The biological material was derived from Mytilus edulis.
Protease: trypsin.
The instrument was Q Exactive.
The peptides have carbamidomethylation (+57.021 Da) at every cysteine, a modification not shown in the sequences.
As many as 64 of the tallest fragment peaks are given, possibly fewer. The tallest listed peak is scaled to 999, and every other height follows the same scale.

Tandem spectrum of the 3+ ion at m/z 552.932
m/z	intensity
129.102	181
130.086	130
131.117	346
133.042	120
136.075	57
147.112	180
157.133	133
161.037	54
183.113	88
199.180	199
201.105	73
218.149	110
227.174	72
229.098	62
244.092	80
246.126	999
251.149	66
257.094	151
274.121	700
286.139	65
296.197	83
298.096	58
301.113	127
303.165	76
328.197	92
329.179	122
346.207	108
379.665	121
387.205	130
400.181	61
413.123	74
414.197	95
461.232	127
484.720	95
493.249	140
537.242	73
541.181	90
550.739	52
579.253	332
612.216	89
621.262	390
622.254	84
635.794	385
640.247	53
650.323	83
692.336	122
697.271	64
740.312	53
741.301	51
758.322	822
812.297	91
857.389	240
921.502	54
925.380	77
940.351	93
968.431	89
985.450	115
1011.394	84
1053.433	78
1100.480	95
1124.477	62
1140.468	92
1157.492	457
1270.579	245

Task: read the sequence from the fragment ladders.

Precursor at m/z 552.932 and 3+, hence neutral mass 1655.774 Da.

Starting from water plus a proton (19.018), the y series reads from the C-terminus:
y1 147.112: +128.094 = K
y2 218.149: +71.037 = A
y3 346.207: +128.058 = Q
y4 461.232: +115.025 = D
y5 621.262: +160.030 = C(+57.02)
y6 758.322: +137.060 = H
y7 857.389: +99.067 = V
y8 985.450: +128.061 = Q
y9 1100.480: +115.030 = D
y10 1157.492: +57.012 = G
y11 1270.579: +113.087 = L/I
From the last y ion to the whole peptide (MH+): 386.20 = unidentified residues

The b ions, taken from the N-terminus, build up from a proton (1.007):
b2 274.121: +273.114 = a mass that would fit C(+57.02) + L/I, or S + W
b3 387.205: +113.084 = L/I

The steps fix <273.114>LLGDQVHCDQAK, where a mass stands for residues that they leave open. L is written for L/I.

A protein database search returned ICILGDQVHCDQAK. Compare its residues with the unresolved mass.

- IC[Carbamidomethyl]: calculated 273.115, observed 273.114
The whole peptide comes to 1655.776 Da, against 1655.774 measured.

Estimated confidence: 99%
What each peak is: 129.102 y1-H2O, 130.086 y1-NH3, 133.042 Imm-C(cam), 147.112 y1, 199.180 internal-IL-CO, 218.149 y2, 227.174 internal-IL, 244.092 internal-DQ, 246.126 a2, 274.121 b2, 286.139 internal-LGD, 298.096 internal-HC, 301.113 internal-GDQ, 328.197 y3-H2O, 329.179 y3-NH3, 346.207 y3, 379.665 y6++, 387.205 b3, 400.181 internal-GDQV, 413.123 internal-HCD, 414.197 internal-LGDQ, 461.232 y4, 541.181 internal-HCDQ, 550.739 y9++, 579.253 y10++, 621.262 y5, 635.794 y11++, 692.336 y12++, 740.312 y6-H2O, 741.301 y6-NH3, 758.322 y6, 857.389 y7, 985.450 y8, 1100.480 y9, 1140.468 y10-NH3, 1157.492 y10, 1270.579 y11